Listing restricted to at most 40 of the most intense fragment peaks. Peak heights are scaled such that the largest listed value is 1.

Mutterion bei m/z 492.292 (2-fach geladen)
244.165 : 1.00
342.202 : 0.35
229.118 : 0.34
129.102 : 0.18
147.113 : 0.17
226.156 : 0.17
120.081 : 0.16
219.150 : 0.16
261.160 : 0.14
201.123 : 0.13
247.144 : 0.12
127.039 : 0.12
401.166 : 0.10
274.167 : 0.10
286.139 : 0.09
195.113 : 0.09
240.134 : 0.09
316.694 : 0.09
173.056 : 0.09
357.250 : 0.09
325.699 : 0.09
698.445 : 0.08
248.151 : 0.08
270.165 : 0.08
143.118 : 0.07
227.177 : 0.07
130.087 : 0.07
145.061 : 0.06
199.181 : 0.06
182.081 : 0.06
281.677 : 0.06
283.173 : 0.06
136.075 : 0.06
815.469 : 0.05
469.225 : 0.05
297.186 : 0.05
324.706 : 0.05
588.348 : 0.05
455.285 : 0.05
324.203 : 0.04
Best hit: DGLDILIPK
Estimated confidence: high, 95%
Chemical formula: C45H78N10O14
Monoisotopic mass: 982.5699 Da
Explained intensity: 50%
Observed mass: 982.569 Da
What each peak is: 244.165 y2, 342.202 int. LDI, 129.102 y1-H2O, 147.113 y1, 226.156 y2-H2O, 401.166 b4, 286.139 b3, 173.056 b2, 357.250 y3, 698.445 y6, 130.087 y1-NH3, 145.061 a2, 455.285 int. LDIL

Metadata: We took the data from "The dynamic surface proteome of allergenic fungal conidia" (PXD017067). Sample conditions: organism: Alternaria alternata; material: resting conidia. The protease used was trypsin. Data were collected on Q Exactive.